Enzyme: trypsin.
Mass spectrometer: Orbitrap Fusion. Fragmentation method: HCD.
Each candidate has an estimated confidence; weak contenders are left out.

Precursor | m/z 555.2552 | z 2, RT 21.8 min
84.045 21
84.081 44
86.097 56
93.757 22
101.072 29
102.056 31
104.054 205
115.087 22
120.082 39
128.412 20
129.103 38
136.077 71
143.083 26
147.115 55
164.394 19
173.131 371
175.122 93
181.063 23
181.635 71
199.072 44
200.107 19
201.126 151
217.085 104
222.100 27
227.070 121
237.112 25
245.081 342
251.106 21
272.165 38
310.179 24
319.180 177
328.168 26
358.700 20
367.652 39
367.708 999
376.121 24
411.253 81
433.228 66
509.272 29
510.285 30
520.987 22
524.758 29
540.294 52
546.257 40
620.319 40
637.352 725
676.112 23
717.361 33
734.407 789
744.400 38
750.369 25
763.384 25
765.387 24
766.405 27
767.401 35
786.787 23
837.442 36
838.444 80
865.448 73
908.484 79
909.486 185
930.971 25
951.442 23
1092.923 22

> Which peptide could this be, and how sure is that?
EDMPPEHVR
Posterior probability: 99%
Runners-up: none

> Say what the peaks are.
175.122 is y1, 411.253 is y3, 540.294 is y4, 637.352 is y5, 319.180 is y5²⁺, 734.407 is y6, 367.708 is y6²⁺, 865.448 is y7, 433.228 is y7²⁺, 245.081 is b2, 376.121 is b3, 620.319 is y5-NH3, 358.700 is y6-H2O²⁺, 227.070 is b2-H2O, 102.056 is a1, 217.085 is a2, 546.257 is precursor-H2O²⁺, 84.045 is E-H2O immonium, 104.054 is M immonium

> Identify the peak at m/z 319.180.
You are looking at y5²⁺ at m/z 319.180, which corresponds to the last 5 residues (PEHVR), charge 2+.

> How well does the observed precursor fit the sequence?
The mass error is -1.2 ppm, as the calculated m/z is 555.2558.